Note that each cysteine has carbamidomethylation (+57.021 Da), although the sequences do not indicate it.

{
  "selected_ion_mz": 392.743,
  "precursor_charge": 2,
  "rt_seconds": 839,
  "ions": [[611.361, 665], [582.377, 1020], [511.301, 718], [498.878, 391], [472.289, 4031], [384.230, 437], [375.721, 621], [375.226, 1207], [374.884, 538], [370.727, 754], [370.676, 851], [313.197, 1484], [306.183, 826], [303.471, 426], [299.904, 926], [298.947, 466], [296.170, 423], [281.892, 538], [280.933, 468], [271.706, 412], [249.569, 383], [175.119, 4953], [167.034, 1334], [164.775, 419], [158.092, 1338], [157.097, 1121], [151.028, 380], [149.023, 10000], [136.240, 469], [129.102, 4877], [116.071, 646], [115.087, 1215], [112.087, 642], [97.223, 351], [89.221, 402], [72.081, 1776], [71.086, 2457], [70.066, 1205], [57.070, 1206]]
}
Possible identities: {"GVRPTVR": 0.98}
Modified residues: none
Chemical formula: C33H61N13O9
Share of listed intensity explained: 47%
Bond coverage: 4 of 6
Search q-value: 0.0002
Protein's organism: Bacillus atrophaeus
Marked peaks:
- 70.066: imm. P
- 72.081: imm. V
- 112.087: imm. R-NH3
- 129.102: a2
- 157.097: b2
- 158.092: y1-NH3
- 175.119: y1
- 296.170: b3-NH3
- 306.183: y5-NH3²⁺
- 313.197: b3
- 384.230: precursor-NH3²⁺
- 472.289: y4
- 511.301: b5
- 611.361: y5-NH3

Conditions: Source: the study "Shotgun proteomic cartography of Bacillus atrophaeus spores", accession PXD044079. Sample: Bacillus atrophaeus ATCC 9372. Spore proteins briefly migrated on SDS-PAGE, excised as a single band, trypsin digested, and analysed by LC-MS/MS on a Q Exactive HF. Sample conditions: strain: ATCC 9372; material: spores; extract: SDS-PAGE single band, trypsin digest. Enzymatic digestion was performed using trypsin. Instrument of acquisition: Q Exactive HF.